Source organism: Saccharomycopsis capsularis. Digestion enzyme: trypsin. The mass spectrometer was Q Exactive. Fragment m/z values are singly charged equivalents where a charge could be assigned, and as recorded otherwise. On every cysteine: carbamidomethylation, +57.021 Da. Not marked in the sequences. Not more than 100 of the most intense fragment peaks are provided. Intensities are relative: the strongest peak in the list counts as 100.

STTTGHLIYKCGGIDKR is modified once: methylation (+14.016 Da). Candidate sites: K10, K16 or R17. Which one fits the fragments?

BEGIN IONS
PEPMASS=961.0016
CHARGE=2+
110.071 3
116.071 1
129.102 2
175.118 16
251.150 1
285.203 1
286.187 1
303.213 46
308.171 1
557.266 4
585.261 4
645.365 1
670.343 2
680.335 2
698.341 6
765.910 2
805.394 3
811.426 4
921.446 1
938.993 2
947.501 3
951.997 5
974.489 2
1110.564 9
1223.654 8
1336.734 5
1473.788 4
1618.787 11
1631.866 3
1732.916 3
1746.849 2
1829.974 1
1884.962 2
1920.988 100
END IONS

Modification at K10 explains y2 at 303.213, y7 at 805.394 and b15 at 1618.787; modification at K16 does not. y1 at 175.118, y2 at 303.213 and b15 at 1618.787: consistent with K10, not with R17. It sits on K10: STTTGHLIYK[Methyl]CGGIDKR.

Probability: 90%
Ions assigned: 110.071 is imm H; 175.118 is y1; 251.150 is int. HL; 285.203 is y2-H2O; 286.187 is y2-NH3; 303.213 is y2; 308.171 is int. GHL; 557.266 is a6; 585.261 is b6; 645.365 is y6; 680.335 is b7-H2O; 698.341 is b7; 765.910 is y13++; 805.394 is y7; 811.426 is b8; 947.501 is y8; 951.997 is prec-H2O++; 974.489 is b9; 1110.564 is y9; 1223.654 is y10; 1336.734 is y11; 1473.788 is y12; 1618.787 is b15; 1631.866 is y14; 1732.916 is y15; 1920.988 is prec